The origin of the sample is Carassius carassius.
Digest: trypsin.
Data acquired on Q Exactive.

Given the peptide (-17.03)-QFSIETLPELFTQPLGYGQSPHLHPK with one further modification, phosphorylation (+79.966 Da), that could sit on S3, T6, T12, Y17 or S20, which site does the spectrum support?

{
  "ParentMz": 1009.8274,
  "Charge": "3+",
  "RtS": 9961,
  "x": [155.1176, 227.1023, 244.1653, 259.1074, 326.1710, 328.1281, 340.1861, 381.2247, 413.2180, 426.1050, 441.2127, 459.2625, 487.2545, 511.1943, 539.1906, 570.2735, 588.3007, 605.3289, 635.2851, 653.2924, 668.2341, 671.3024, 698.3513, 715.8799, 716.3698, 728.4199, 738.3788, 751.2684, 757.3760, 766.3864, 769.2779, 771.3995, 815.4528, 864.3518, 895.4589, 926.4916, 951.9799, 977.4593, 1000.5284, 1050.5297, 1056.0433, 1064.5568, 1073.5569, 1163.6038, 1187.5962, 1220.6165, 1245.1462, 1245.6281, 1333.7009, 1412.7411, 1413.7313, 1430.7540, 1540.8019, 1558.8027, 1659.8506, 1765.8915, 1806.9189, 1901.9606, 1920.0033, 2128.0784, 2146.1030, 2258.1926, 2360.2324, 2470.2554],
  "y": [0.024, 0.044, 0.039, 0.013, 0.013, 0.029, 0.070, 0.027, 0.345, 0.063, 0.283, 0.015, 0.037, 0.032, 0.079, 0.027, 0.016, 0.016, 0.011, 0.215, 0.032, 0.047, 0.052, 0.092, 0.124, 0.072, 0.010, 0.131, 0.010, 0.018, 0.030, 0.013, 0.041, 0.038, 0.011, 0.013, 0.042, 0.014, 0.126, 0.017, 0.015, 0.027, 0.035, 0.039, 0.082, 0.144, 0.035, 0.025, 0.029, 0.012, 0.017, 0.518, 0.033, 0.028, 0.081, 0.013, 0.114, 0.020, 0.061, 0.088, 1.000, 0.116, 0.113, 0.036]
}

The answer is S3, corresponding to (-17.03)-QFS(+79.97)IETLPELFTQPLGYGQSPHLHPK. A fit to b3 at 426.1050, b4 at 539.1906 and y21 at 2360.2324 is obtained with S3 and not with T6. Judged by y16 at 1806.9189, y19 at 2146.1030 and y21 at 2360.2324, the fit is to S3 and not to T12. Ion(s) y13 at 1430.7540, y16 at 1806.9189 and y19 at 2146.1030: match for S3, no match for Y17.

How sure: 0.99
Annotated peaks:
y19: 2146.1030
y13: 1430.7540
b4-H3PO4: 441.2127
y11: 1220.6165
b6-H2O: 751.2684
y9: 1000.5284
y16: 1806.9189
y21: 2360.2324
y13^2+: 715.8799
y19-H2O: 2128.0784
y15: 1659.8506
b4: 539.1906
y6: 728.4199
internal LPE: 340.1861
b3: 426.1050
y17: 1920.0033
b6-H3PO4: 671.3024
internal PE: 227.1023
y7: 815.4528
y10: 1163.6038
y2: 244.1653
b7-H2O: 864.3518
internal PELF: 487.2545
y19^2+: 1073.5569
y22^2+: 1245.1462
y14-H2O: 1540.8019
b5: 668.2341
a4: 511.1943
b6: 769.2779
b3-H3PO4: 328.1281
y12: 1333.7009
y14: 1558.8027
y19-H2O^2+: 1064.5568
y3: 381.2247
y13-NH3: 1413.7313
internal PELFT: 588.3007
y8-NH3: 926.4916
b2: 259.1074
y14-NH3^2+: 771.3995
y13-H2O: 1412.7411
y16-NH3^2+: 895.4589